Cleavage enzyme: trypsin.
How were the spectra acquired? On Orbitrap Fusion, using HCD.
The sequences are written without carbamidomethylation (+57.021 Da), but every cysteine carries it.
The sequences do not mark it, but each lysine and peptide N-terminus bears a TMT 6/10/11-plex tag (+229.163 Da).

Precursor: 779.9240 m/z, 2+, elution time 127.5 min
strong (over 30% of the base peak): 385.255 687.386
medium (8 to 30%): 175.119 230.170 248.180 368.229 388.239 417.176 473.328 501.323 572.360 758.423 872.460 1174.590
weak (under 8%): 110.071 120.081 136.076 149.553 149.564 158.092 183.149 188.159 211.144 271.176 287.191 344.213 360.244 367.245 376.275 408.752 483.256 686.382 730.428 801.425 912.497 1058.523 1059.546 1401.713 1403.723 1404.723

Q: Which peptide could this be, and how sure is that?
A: GTIADAPGFDPLR [0.99]

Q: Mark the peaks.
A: 175.119: y1+; 385.255: y3+; 801.425: y7+; 872.460: y8+; 1058.523: y10+; 287.191: b1+; 388.239: b2+; 501.323: b3+; 572.360: b4+; 687.386: b5+; 758.423: b6+; 912.497: b8+; 1174.590: b10+; 158.092: y1-NH3+; 271.176: y2-NH3+; 367.245: y3-H2O+; 368.229: y3-NH3+; 483.256: y4-NH3+; 360.244: a2+; 473.328: a3+; 730.428: a6+; 183.149: int. PL-CO; 211.144: int. PL; 417.176: int. PGFD; 120.081: F immonium; 230.170: intact tag

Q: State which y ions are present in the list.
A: y1, y3, y7, y8 and y10.

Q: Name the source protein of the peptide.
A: Annexin (A0A480XZU6), residues 271 to 283; the same sequence is also encoded elsewhere (other genes: 1).

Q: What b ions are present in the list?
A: b1, b2, b3, b4, b5, b6, b8 and b10.